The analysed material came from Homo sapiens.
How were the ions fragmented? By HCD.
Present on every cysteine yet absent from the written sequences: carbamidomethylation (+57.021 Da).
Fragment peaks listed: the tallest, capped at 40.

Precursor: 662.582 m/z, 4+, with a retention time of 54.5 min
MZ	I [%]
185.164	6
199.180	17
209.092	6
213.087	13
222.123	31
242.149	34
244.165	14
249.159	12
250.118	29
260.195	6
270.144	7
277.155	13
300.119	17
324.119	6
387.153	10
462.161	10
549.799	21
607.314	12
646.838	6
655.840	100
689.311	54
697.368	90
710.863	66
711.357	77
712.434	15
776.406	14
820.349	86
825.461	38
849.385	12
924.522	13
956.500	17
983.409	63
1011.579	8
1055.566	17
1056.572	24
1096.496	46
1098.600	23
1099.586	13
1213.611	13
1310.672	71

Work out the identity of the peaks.
697.368,y5
825.461,y6 +K
924.522,y7 +V
1011.579,y8 +S
1098.600,y9 +S
549.799,y9++
1213.611,y10 +D
607.314,y10++
1310.672,y11 +P
655.840,y11++
776.406,y13++ +IQ
689.311,b7
820.349,b8 +M
983.409,b9 +Y
1096.496,b10 +L
646.838,y11-H2O++
710.863,y12-H2O++
711.357,y12-NH3++
213.087,internal PD
242.149,internal IQ
249.159,internal YL-CO
277.155,internal YL
300.119,internal PDS
387.153,internal PDSS

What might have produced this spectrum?
KGGETSEMYLIQPDSSVKPYRVY (0.99)

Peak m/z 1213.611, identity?
At m/z 1213.611: y10, corresponding to the last 10 residues (DSSVKPYRVY), charge 1+.